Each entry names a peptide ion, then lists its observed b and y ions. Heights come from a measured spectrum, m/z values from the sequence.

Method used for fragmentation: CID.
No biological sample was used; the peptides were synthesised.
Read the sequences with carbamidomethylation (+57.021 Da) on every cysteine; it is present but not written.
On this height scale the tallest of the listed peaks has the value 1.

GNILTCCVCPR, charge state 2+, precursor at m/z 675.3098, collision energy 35
272.172 0.281 y2
285.156 0.263 b3
346.154 0.006 y5++
398.240 0.182 b4
426.170 0.030 y6++
432.202 0.792 y3
476.694 0.031 y7++
499.287 0.209 b5
531.271 0.109 y4
533.236 0.212 y8++
589.778 0.239 y9++
659.318 0.138 b6
691.301 0.324 y5
819.349 0.039 b7
851.332 0.487 y6
918.417 0.276 b8
952.380 1.000 y7
1065.464 0.416 y8
1078.448 0.296 b9
1175.501 0.013 b10
1178.548 0.014 y9

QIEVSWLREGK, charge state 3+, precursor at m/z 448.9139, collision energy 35
147.113 0.010 y1
167.092 0.001 y3++
204.134 0.221 y2
242.150 0.033 b2
245.143 0.022 y4++
301.685 0.127 y5++
333.177 0.013 y3
371.193 0.013 b3
394.724 0.146 y6++
438.240 1.000 y7++
470.261 0.004 b4
487.775 0.441 y8++
489.278 0.022 y4
506.782 0.007 b8++
552.296 0.917 y9++
557.293 0.029 b5
571.304 0.081 b9++
599.814 0.083 b10++
602.362 0.022 y5
608.838 0.049 y10++
743.372 0.002 b6
788.441 0.004 y6
875.473 0.002 y7

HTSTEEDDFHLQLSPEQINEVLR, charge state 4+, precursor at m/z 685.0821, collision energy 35
239.114 0.007 b2
278.622 0.001 b5++
288.203 0.074 y2
315.682 0.043 y5++
326.146 0.002 b3
343.143 0.006 b6++
372.224 0.069 y6++
387.271 0.164 y3
400.492 0.002 b10+++
427.194 0.105 b4
436.253 0.082 y7++
438.186 0.010 b11+++
480.872 0.030 b12+++
516.314 0.198 y4
518.567 0.031 b13+++
547.578 0.165 b14+++
549.301 0.936 y9++
556.236 0.026 b5
559.309 0.004 y14+++
579.929 0.035 b15+++
592.817 0.054 y10++
600.234 0.007 b10++
608.332 0.038 y15+++
630.357 1.000 y5
646.674 0.017 y16+++
649.359 0.032 y11++
720.805 0.236 b12++
743.441 0.349 y6
771.045 0.003 y19+++
777.347 0.700 b13++
800.306 0.048 b7
804.727 0.008 y20+++
817.375 0.049 b21+++
833.738 0.010 y21+++
867.421 0.013 y22+++
871.500 0.192 y7
915.333 0.042 b8
933.911 0.385 b16++
969.508 0.007 y16++
997.940 0.806 b17++
1000.542 0.047 y8
1091.542 0.002 y18++
1097.595 0.077 y9
1184.627 0.001 y10
1282.101 0.001 b22++
1297.711 0.001 y11
1312.544 0.005 b11
1440.603 0.001 b12
1640.719 0.006 b14

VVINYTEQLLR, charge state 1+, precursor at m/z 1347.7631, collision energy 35
401.287 0.044 y3
426.271 0.017 b4
529.346 1.000 y4
589.334 0.228 b5
658.388 0.100 y5
690.382 0.055 b6
759.436 0.199 y6
819.425 0.102 b7
922.499 0.474 y7
947.483 0.265 b8
1036.542 0.186 y8
1060.567 0.396 b9
1149.626 0.168 y9
1173.651 0.071 b10
1248.695 0.058 y10

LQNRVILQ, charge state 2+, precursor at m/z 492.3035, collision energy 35
147.076 0.233 y1
242.150 0.153 b2
260.160 0.574 y2
306.185 0.002 b5++
314.711 0.003 y5++
356.193 0.014 b3
362.727 0.068 b6++
373.245 0.072 y3
419.269 0.194 b7++
435.761 0.099 y7++
472.313 0.057 y4
512.294 0.071 b4
611.362 0.174 b5
628.414 0.028 y5
724.446 1.000 b6
742.457 0.562 y6
837.531 0.964 b7
870.516 0.017 y7

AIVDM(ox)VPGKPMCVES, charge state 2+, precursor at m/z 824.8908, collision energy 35
235.092 0.002 y2
284.197 0.008 b3
334.161 0.012 y3
399.224 0.015 b4
454.204 0.004 y8++
464.252 0.003 b9++
494.192 0.020 y4
546.259 0.088 b5
552.265 0.005 y10++
578.299 0.005 b11++
625.232 0.018 y5
645.328 0.602 b6
658.314 0.018 b12++
683.296 0.024 y12++
707.848 0.067 b13++
722.285 0.288 y6
732.830 0.052 y13++
742.380 0.033 b7
772.370 0.327 b14++
789.372 0.022 y14++
799.402 0.024 b8
850.380 0.034 y7
907.401 0.034 y8
927.497 0.143 b9
1004.454 1.000 y9
1024.550 0.003 b10
1103.522 0.053 y10
1155.590 0.046 b11
1250.558 0.025 y11
1315.621 0.044 b12
1365.585 0.036 y12
1414.689 0.063 b13
1464.653 0.005 y13

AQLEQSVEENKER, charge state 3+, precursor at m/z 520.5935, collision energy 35
152.584 0.001 y2++
175.119 0.009 y1
200.103 0.432 b2
216.632 0.001 y3++
273.653 0.001 y4++
304.162 0.010 y2
313.187 0.116 b3
402.696 0.018 y6++
432.257 0.004 y3
442.230 0.040 b4
452.230 0.027 y7++
495.746 0.104 y8++
546.299 0.010 y4
570.288 0.012 b5
624.297 0.647 y10++
628.810 0.002 b11++
657.320 0.008 b6
680.839 1.000 y11++
693.331 0.011 b12++
744.868 0.028 y12++
756.389 0.005 b7
804.385 0.023 y6
885.431 0.004 b8
903.453 0.004 y7
990.485 0.007 y8
1014.474 0.002 b9
1118.544 0.001 y9
1128.517 0.001 b10

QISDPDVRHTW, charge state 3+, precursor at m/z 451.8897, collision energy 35
205.097 0.047 y1
222.106 0.001 y3++
242.150 0.030 b2
300.156 0.004 y4++
306.145 0.063 y2
329.182 0.001 b3
349.690 0.924 y5++
407.204 0.007 y6++
443.204 0.092 y3
444.209 0.151 b4
455.730 1.000 y7++
456.233 1.000 b8++
513.244 0.250 y8++
524.762 0.010 b9++
556.760 0.635 y9++
575.286 0.072 b10++
599.305 0.012 y4
613.302 0.011 y10++
656.289 0.096 b6
698.373 0.050 y5
755.357 0.001 b7
813.400 0.011 y6
910.453 0.001 y7
911.458 0.001 b8
1112.512 0.001 y9